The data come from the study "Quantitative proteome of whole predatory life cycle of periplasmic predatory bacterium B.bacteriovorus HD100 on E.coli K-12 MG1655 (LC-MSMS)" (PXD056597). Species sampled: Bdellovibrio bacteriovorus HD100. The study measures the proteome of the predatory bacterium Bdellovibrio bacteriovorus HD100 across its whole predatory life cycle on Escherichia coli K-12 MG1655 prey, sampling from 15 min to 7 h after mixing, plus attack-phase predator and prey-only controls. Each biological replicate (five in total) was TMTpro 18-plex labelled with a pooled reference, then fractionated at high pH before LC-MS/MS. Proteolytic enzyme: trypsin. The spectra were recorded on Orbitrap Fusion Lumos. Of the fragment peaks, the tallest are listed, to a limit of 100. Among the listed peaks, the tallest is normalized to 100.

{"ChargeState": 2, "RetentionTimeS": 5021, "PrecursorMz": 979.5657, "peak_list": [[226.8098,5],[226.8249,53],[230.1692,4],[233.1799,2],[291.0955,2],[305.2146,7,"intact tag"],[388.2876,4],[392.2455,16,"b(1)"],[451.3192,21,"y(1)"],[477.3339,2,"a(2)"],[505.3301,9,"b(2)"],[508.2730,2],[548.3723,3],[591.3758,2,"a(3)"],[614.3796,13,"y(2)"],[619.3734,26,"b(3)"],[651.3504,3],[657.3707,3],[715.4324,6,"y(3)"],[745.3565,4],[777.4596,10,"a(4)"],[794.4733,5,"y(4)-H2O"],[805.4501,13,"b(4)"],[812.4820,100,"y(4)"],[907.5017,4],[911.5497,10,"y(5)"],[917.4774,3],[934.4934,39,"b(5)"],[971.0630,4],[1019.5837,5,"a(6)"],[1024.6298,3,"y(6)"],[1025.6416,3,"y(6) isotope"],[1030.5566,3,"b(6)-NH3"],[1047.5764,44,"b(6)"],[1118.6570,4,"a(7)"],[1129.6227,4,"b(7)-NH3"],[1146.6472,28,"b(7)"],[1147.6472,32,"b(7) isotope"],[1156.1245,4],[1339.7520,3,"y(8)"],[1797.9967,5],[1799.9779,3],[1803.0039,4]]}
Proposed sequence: (tmtpro)-SLNWELVPTYK(tmtpro) [99%]
Elemental formula: C80[13C]14H146N16[15N]4O24
Precursor mass error: -0.1 ppm
Matched intensity: 78%
Backbone bonds with an ion: 10 of 10
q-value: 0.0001
From protein: Putative serine/threonine protein phosphatase (Bd2641, Q6MJX5)
Protein positions: 467-477
Measured neutral mass: 1957.117 Da